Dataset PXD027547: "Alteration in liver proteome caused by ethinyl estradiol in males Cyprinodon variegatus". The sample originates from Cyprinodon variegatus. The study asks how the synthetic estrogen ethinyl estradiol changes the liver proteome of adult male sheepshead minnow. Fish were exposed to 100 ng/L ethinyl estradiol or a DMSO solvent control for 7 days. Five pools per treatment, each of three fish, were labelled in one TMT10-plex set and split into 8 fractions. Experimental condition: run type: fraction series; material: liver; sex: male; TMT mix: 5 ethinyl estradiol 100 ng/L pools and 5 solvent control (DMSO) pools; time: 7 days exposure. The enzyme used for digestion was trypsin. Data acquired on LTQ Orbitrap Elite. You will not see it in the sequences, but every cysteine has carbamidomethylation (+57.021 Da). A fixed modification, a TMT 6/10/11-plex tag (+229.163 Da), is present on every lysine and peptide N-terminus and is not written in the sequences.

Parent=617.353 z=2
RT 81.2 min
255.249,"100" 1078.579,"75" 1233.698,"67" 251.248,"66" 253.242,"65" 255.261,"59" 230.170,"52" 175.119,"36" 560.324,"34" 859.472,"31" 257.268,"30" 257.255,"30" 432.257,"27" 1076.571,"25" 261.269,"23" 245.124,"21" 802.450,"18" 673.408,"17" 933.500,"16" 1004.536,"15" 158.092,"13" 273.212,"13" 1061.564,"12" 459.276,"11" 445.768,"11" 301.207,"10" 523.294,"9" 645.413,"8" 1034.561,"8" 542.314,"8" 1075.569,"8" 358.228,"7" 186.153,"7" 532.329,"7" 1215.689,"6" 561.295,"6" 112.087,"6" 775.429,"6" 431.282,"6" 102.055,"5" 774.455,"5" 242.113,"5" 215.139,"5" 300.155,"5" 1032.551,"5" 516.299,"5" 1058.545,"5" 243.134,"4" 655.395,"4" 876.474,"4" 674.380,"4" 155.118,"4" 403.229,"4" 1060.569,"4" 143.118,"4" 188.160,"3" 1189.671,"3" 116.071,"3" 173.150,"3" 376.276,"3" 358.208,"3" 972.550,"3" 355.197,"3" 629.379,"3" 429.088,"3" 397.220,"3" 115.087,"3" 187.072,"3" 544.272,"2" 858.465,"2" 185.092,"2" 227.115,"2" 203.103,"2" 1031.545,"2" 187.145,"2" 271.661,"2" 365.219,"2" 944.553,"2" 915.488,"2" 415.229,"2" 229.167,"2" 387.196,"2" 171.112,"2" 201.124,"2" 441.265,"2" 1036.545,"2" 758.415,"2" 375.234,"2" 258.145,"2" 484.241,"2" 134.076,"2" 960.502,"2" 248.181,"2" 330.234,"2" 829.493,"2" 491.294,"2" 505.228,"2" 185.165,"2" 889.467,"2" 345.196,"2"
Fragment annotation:
- y1, 175.119
- y3, 375.234
- y4, 432.257
- y5, 561.295
- y6, 674.380
- y7, 775.429
- y8, 876.474
- y9, 933.500
- b1, 301.207
- b2, 358.228
- b3, 459.276
- b4, 560.324
- b5, 673.408
- b6, 802.450
- b7, 859.472
- b8, 972.550
- y1-NH3, 158.092
- y2-NH3, 245.124
- y3-NH3, 358.208
- y4-NH3, 415.229
- y5-NH3, 544.272
- y8-H2O, 858.465
- y9-H2O, 915.488
- b3-H2O, 441.265
- b4-H2O, 542.314
- b5-H2O, 655.395
- a1, 273.212
- a2, 330.234
- a3, 431.282
- a4, 532.329
- a5, 645.413
- a6, 774.455
- precursor, 1233.698
- internal-GLS, 258.145
- internal-LEG, 300.155
- immonium E, 102.055
- immonium R-NH3, 112.087
- tag ion, 230.170
Suggested sequence: AGTTLEGLSR
Reliability: very high, 99%
Other contenders: -
Explained intensity: 41%; Order not fixed by the main ion series: none